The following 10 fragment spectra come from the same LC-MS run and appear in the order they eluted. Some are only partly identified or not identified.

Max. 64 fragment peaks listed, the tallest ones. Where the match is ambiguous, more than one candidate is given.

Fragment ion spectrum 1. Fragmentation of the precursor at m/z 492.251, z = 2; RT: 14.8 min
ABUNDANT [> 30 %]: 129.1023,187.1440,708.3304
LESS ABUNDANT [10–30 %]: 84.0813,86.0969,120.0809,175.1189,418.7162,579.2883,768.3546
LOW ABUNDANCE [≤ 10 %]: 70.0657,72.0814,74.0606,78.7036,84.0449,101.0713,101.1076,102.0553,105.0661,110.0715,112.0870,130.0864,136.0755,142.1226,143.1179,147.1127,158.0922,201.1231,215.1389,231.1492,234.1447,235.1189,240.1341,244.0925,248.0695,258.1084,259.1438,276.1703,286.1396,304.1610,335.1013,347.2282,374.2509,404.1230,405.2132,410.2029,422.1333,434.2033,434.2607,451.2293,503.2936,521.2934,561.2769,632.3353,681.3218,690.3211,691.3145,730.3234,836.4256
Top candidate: TISC(+57.02)SSLSK with an M+1 precursor (prob. 98%)
Intensity explained: 58% | Protein match: Aminotransferase (Cthe_2793, A3DJ63) | Neutral mass: 982.487 Da (M+1 peak) | Residues the ladder does not order: T1-I2
Peak identities:
- 74.06: a1
- 84.08: immonium K-NH3
- 86.10: immonium L/I
- 101.11: immonium K
- 129.10: y1-H2O
- 130.09: y1-NH3
- 147.11: y1
- 187.14: a2
- 215.14: b2
- 234.14: y2
- 335.10: int(SC(+57.02)S)
- 347.23: y3
- 422.13: int(SC(+57.02)SS)
- 434.26: y4
- 521.29: y5
- 681.32: y6
- 768.35: y7

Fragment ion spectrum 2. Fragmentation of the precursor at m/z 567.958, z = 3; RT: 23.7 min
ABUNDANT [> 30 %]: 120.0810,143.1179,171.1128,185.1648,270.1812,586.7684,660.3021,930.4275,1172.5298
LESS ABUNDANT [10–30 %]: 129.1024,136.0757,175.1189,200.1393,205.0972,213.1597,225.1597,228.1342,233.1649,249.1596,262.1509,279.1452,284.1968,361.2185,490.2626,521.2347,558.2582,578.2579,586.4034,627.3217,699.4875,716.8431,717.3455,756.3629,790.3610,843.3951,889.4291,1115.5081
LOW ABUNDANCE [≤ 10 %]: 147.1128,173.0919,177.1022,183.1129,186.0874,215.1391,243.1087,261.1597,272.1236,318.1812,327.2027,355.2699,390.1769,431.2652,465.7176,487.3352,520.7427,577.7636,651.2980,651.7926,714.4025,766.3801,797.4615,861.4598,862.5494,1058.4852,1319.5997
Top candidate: VLGIFGGQSSEHEVSR (prob. 75%)
Neutral mass: 1700.852 Da
Peak identities:
- 120.08: immonium F
- 143.12: int(LG-CO)
- 171.11: int(LG)
- 175.12: y1
- 177.10: int(FG-CO)
- 185.16: a2
- 186.09: int(GQ)
- 205.10: int(FG)
- 213.16: b2
- 233.16: int(IF-CO)
- 243.11: int(GGQ)
- 261.16: int(IF)
- 262.15: y2
- 270.18: b3
- 284.20: int(LGI)
- 318.18: int(GIF)
- 361.22: y3
- 390.18: int(FGGQ)
- 431.27: int(LGIF)
- 465.72: y8 2+
- 490.26: y4
- 520.74: y9-H2O 2+
- 521.23: y9-NH3 2+
- 558.26: y10 2+
- 577.76: y11-H2O 2+
- 578.26: y11-NH3 2+
- 586.77: y11 2+
- 627.32: y5
- 651.30: y12-H2O 2+
- 651.79: y12-NH3 2+
- 660.30: y12 2+
- 716.84: y13 2+
- 717.35: y13 2+ iso1
- 756.36: y6
- 843.40: y7
- 930.43: y8
- 1058.49: y9
- 1115.51: y10
- 1172.53: y11
- 1319.60: y12

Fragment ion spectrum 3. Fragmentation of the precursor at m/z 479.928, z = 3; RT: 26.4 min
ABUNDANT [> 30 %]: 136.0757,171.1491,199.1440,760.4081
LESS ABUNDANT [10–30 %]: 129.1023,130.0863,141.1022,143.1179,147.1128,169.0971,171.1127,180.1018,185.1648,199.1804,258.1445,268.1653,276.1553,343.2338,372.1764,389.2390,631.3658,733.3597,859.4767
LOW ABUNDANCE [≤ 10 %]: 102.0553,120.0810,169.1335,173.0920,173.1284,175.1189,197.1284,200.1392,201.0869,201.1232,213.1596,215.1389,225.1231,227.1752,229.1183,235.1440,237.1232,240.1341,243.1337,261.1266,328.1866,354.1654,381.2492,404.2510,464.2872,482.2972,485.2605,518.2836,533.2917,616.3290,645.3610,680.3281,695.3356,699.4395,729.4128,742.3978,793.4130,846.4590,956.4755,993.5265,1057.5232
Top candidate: PAVITYLM(+15.99)EKEK (prob. 99%)
Intensity explained: 32% | Protein match: Acetate kinase (ackA, O52594) | Neutral mass: 1436.762 Da | Residues the ladder does not order: P1-A2
Peak identities:
- 102.06: immonium E
- 129.10: y1-H2O
- 130.09: y1-NH3
- 136.08: immonium Y
- 141.10: a2
- 147.11: y1
- 169.10: b2
- 258.14: y2-H2O
- 268.17: b3
- 276.16: y2
- 381.25: b4
- 404.25: y3
- 464.29: b5-H2O
- 482.30: b5
- 533.29: y4
- 616.33: y5-CH4SO
- 645.36: b6
- 680.33: y5
- 729.41: y6-CH4SO
- 793.41: y6
- 956.48: y7
- 993.53: y8-CH4SO
- 1057.52: y8

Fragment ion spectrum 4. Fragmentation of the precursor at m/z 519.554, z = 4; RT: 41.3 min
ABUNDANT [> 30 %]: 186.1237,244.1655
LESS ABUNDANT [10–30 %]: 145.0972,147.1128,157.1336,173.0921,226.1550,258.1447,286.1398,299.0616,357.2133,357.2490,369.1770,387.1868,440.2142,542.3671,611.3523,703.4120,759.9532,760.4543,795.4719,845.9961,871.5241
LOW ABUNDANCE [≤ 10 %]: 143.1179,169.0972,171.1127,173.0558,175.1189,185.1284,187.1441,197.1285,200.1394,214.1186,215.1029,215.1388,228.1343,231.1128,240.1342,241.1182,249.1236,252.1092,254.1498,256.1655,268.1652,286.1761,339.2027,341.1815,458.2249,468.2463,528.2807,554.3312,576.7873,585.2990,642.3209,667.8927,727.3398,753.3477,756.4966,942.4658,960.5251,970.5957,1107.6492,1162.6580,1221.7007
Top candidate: VN(+0.98)GLTALAINHVDTIGKLPK (prob. 95%)
Intensity explained: 74% | Protein match: Adenylosuccinate synthetase (purA, A3DK09) | Neutral mass: 2074.187 Da | Residues the ladder does not order: V1-N2, G3-L4, T14-I15, G16-K17
Peak identities:
- 143.12: int(GL-CO)
- 145.10: int(TA-CO)
- 147.11: y1
- 157.13: int(AL-CO)
- 171.11: int(GL)
- 173.06: int(N(+0.98)G)
- 173.09: int(TA)
- 185.13: int(AL)
- 186.12: int(GK)
- 187.14: int(LT-CO)
- 197.13: int(LT-H2O)
- 200.14: int(IN-CO)
- 215.10: b2
- 215.14: int(LT)
- 226.16: y2-H2O
- 228.13: int(IN)
- 244.17: y2
- 252.11: int(NH)
- 256.17: int(ALA)
- 268.17: int(LTA-H2O)
- 286.14: int(N(+0.98)GL)
- 286.18: int(LTA)
- 357.21: int(TALA)
- 357.25: y3
- 387.19: int(N(+0.98)GLT)
- 468.25: b5-H2O
- 542.37: y5
- 554.33: y10 2+
- 611.35: y11 2+
- 667.89: y12 2+
- 703.41: y13 2+
- 756.50: y7
- 759.95: y14 2+
- 760.45: y14 2+ iso1
- 795.47: y15 2+
- 846.00: y16 2+
- 871.52: y8
- 970.60: y9
- 1107.65: y10
- 1221.70: y11

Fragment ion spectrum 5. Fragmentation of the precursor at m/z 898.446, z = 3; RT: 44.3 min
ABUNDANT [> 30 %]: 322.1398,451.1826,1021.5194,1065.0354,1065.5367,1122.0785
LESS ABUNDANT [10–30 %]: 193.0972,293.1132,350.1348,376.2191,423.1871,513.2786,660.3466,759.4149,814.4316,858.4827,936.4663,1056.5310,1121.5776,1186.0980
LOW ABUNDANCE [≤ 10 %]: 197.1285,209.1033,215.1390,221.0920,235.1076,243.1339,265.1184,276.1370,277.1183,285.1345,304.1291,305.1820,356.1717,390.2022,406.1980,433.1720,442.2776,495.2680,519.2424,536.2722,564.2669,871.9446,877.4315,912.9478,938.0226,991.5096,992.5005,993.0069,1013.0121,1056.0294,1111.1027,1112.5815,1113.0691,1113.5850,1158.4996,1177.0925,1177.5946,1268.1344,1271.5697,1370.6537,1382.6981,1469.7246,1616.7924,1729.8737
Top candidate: TGYEISGIEDAERDANIVVFHAGTK with an M+1 precursor (prob. 99%)
Intensity explained: 87% | Protein match: Phosphoribosylamine--glycine ligase (purD, A3DEU8) | Neutral mass: 2692.316 Da (M+1 peak) | Residues the ladder does not order: T1-Y3, A11-I17, G23-K25
Peak identities:
- 193.10: int(GY-CO)
- 209.10: int(HA)
- 215.14: int(EI-CO)
- 221.09: int(GY)
- 243.13: int(EI)
- 265.12: int(YE-CO)
- 285.13: int(FH)
- 293.11: int(YE)
- 304.13: b3-H2O
- 305.18: y3
- 322.14: b3
- 350.13: int(GYE)
- 356.17: int(FHA)
- 376.22: y4
- 406.20: int(YEI)
- 423.19: a4
- 433.17: b4-H2O
- 451.18: b4
- 495.27: y5-H2O
- 513.28: y5
- 536.27: a5
- 564.27: b5
- 660.35: y6
- 759.41: y7
- 814.43: y15 2+
- 858.48: y8
- 871.94: y16 2+
- 936.47: y17 2+
- 993.01: y18 2+
- 1013.01: y19-NH3 2+
- 1021.52: y19 2+
- 1056.03: y20-H2O 2+
- 1056.53: y20-NH3 2+
- 1065.04: y20 2+
- 1065.54: y20 2+ iso1
- 1112.58: y21-H2O 2+
- 1113.07: y21-NH3 2+
- 1121.58: y21 2+
- 1122.08: y21 2+ iso1
- 1177.09: y22-H2O 2+
- 1177.59: y22-NH3 2+
- 1186.10: y22 2+

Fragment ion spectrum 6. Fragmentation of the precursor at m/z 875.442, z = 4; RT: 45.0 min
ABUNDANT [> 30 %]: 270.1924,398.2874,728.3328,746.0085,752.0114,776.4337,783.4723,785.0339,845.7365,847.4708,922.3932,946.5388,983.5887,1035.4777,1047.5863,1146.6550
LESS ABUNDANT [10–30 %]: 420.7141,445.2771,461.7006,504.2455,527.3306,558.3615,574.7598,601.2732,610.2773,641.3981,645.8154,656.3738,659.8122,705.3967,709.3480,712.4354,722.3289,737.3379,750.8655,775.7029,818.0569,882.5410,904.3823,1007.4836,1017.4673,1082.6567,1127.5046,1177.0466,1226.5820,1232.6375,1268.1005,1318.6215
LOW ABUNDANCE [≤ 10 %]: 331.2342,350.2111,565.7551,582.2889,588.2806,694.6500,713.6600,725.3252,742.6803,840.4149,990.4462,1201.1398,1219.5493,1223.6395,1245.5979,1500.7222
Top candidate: RLKEEC(+47.98)DIPIFHDDQHGTAVVTVAAM(+15.99)INALK (prob. 85%)
Intensity explained: 73% | Protein match: Malic protein NAD-binding protein (Cthe_0344, A3DCA3) | Neutral mass: 3497.739 Da | Residues the ladder does not order: R1-L2, C6-D7, P9-G17, A29-K31
Peak identities:
- 270.19: b2
- 331.23: y3
- 398.29: b3
- 445.28: y4
- 461.70: b7 2+
- 527.33: b4
- 558.36: y5
- 641.40: y6-CH4SO
- 656.37: b5
- 694.65: b17 3+
- 705.40: y6
- 712.44: y7-CH4SO
- 725.33: int(PIFHDD)
- 728.33: b18 3+
- 752.01: b19 3+
- 776.43: y7
- 783.47: y8-CH4SO
- 785.03: b20 3+
- 818.06: b21 3+
- 847.47: y8
- 882.54: y9-CH4SO
- 904.38: b7-H2O
- 922.39: b7
- 946.54: y9
- 983.59: y10-CH4SO
- 1007.48: a8
- 1017.47: b8-H2O
- 1035.48: b8
- 1047.59: y10
- 1082.66: y11-CH4SO
- 1127.50: b19 2+
- 1146.66: y11
- 1177.05: b20 2+
- 1223.64: y23-H2O 2+
- 1226.58: b21 2+
- 1232.64: y23 2+
- 1268.10: b22-H2O 2+

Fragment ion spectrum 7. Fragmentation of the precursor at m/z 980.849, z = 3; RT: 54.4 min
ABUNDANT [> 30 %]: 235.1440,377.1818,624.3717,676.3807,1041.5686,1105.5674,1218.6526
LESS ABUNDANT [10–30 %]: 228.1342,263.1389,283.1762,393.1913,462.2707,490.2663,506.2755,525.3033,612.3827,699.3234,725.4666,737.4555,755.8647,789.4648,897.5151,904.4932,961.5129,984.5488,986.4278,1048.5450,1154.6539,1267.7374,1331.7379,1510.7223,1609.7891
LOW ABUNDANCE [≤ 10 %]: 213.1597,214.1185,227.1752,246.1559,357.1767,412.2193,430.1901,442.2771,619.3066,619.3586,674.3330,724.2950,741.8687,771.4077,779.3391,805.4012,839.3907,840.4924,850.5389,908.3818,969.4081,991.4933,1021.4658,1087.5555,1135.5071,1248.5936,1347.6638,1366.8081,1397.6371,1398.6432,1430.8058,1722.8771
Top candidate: FVNIEGYM(+31.99)PGKEIVILGSGDIGLIM(+15.99)AR (prob. 85%)
Intensity explained: 76% | Protein match: FAD-dependent pyridine nucleotide-disulfide oxidoreductase (TEPIRE1_0626, F4LVR4) | Neutral mass: 2939.525 Da | Residues the ladder does not order: F1-M8, P9-E12, A26-R27
Peak identities:
- 213.16: int(IV)
- 214.12: int(VN)
- 227.18: int(IL)
- 228.13: int(NI)
- 246.16: y2
- 283.18: int(PGK)
- 357.18: int(NIE)
- 393.19: y3
- 412.22: int(PGKE)
- 442.28: y4-CH4SO
- 506.28: y4
- 525.30: int(PGKEI)
- 612.38: y6-CH4SO
- 619.36: y5
- 624.37: int(PGKEIV)
- 676.38: y6
- 699.32: b12 2+
- 725.47: y7-CH4SO
- 755.86: b13 2+
- 789.46: y7
- 805.40: b14 2+
- 840.49: y8-CH4SO
- 897.52: y9-CH4SO
- 904.49: y8
- 961.51: y9
- 969.41: b8-NH3
- 984.55: y10-CH4SO
- 986.43: b8
- 1041.57: y11-CH4SO
- 1048.55: y10
- 1087.56: y11-H2O
- 1105.57: y11
- 1154.65: y12-CH4SO
- 1218.65: y12
- 1267.74: y13-CH4SO
- 1331.74: y13
- 1366.81: y14-CH4SO
- 1397.64: b12
- 1398.64: b12 iso1
- 1430.81: y14
- 1510.72: b13
- 1609.79: b14
- 1722.88: b15

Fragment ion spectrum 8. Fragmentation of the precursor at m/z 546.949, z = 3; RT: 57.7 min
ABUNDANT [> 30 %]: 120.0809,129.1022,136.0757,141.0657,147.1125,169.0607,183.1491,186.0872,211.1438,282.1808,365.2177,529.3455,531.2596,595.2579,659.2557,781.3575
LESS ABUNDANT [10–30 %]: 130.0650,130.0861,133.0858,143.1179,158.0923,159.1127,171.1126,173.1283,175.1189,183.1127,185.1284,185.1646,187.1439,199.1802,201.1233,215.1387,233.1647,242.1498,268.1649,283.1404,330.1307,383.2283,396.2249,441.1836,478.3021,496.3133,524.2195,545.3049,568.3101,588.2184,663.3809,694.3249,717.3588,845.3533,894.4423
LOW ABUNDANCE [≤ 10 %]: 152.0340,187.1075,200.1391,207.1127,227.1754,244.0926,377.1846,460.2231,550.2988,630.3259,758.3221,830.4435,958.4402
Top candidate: ANPIATILSVAM(+15.99)MM(+31.99)K (prob. 45%) or ANPIATILSVAM(+15.99)M(+31.99)MK (prob. 40%)
These differ only in where the modification sits.
Protein match: 3-isopropylmalate dehydrogenase (leuB, A3DHI2) | Neutral mass: 1637.825 Da
Peak identities for the first candidate:
- 129.10: y1-H2O
- 130.09: y1-NH3
- 147.11: y1
- 158.09: a2
- 169.06: b2-NH3
- 186.09: b2
- 282.18: int(PIA)
- 283.14: b3
- 330.13: y5 2+
- 383.23: int(PIAT)
- 396.22: b4
- 441.18: y3
- 496.31: int(PIATI)
- 524.22: y4-CH4SO
- 550.30: b6-H2O
- 568.31: b6
- 588.22: y4
- 595.26: y5-CH4SO
- 659.26: y5
- 663.38: b7-H2O
- 694.32: y6-CH4SO
- 758.32: y6
- 781.36: y7-CH4SO
- 845.35: y7
- 894.44: y8-CH4SO
- 958.44: y8

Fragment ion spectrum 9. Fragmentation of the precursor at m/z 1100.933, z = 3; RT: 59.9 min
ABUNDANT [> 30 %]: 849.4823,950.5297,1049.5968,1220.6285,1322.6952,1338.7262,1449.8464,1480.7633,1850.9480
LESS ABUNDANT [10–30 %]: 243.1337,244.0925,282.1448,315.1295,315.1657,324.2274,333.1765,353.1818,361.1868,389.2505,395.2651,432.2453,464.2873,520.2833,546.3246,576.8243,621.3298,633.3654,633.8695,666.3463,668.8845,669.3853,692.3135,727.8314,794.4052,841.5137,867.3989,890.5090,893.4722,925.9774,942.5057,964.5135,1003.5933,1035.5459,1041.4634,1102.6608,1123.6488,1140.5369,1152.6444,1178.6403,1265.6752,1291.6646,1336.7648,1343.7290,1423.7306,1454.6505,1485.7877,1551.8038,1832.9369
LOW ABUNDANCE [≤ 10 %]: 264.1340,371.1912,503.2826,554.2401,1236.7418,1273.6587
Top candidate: NVFENKPLPIIAIPTTAGTGSEVTPYSILTR with an M+1 precursor (prob. 99%)
Intensity explained: 54% | Protein match: Iron-containing alcohol dehydrogenase (Cthe_2579, A3DIK0) | Neutral mass: 3299.777 Da (M+1 peak) | Residues the ladder does not order: N1-F3, E4-L8, P14-T16, P25-I28, L29-R31
Peak identities:
- 244.09: int(EN)
- 324.23: int(LPI)
- 361.19: b3
- 371.19: int(PTTA)
- 389.25: y3
- 395.27: int(PIIA)
- 520.28: b9 2+
- 576.82: b10 2+
- 633.37: b11 2+
- 633.87: b11 2+ iso1
- 668.88: b12 2+
- 669.39: b12 2+ iso1
- 849.48: y7
- 925.98: y18 2+
- 942.51: b8
- 950.53: y8
- 1049.60: y9
- 1152.64: b10
- 1178.64: y10
- 1265.68: y11
- 1322.70: y12
- 1336.76: b12
- 1423.73: y13
- 1449.85: b13
- 1480.76: y14
- 1551.80: y15
- 1832.94: y18-H2O
- 1850.95: y18

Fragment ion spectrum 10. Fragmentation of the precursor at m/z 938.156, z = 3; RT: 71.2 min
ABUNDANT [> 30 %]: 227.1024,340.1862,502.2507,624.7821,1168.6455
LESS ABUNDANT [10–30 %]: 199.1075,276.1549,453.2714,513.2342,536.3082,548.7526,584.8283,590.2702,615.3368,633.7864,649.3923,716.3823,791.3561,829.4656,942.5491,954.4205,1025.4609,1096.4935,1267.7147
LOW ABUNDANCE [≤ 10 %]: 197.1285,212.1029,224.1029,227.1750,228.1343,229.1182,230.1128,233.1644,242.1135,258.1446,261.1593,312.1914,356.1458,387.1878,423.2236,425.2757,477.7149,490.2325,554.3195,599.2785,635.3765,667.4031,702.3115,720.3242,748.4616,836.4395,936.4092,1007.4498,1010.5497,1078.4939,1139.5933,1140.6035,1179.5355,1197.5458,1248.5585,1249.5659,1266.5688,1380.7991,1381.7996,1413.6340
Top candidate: ASALM(+15.99)TEAYAATSFIVPEILTIPEEK with an M+1 precursor (prob. 99%)
Intensity explained: 73% | Protein match: Oligopeptidase F (Cthe_2452, A3DI75) | Neutral mass: 2811.446 Da (M+1 peak) | Residues the ladder does not order: A1-A3, L4-M5, T6-E7, S13-F14, P17-E18, P23-E24, E25-K26
Peak identities:
- 197.13: int(VP)
- 199.11: int(PE-CO)
- 212.10: b3-H2O
- 227.10: int(PE)
- 227.18: int(IL)
- 230.11: b3
- 233.16: int(FI-CO)
- 258.14: y2-H2O
- 261.16: int(FI)
- 276.15: y2
- 312.19: int(TIP)
- 340.19: int(PEI)
- 356.15: int(PEE)
- 387.19: y3-H2O
- 425.28: int(LTIP)
- 453.27: int(PEIL)
- 490.23: b5
- 502.25: y4
- 554.32: int(PEILT)
- 584.83: y10 2+
- 615.34: y5
- 667.40: int(PEILTI)
- 702.31: b7-H2O
- 716.38: y6
- 720.32: b7
- 791.36: b8
- 829.47: y7
- 936.41: b9-H2O
- 942.55: y8
- 954.42: b9
- 1007.45: b10-H2O
- 1025.46: b10
- 1078.49: b11-H2O
- 1096.49: b11
- 1168.65: y10
- 1179.54: b12-H2O
- 1197.55: b12
- 1266.57: b13-H2O
- 1267.71: y11
- 1380.80: y12
- 1381.80: y12 iso1
- 1413.63: b14-H2O

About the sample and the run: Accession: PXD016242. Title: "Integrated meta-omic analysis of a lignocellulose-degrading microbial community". Conditions of this sample: organism: SEM1b microbial consortium (Ruminiclostridium thermocellum, Coprothermobacter proteolyticus, Methanothermobacter thermautotrophicus and others); material: cells from culture; medium: spruce cellulose medium; time: 23 h. Cleaved with trypsin. Measured on Q Exactive (HCD).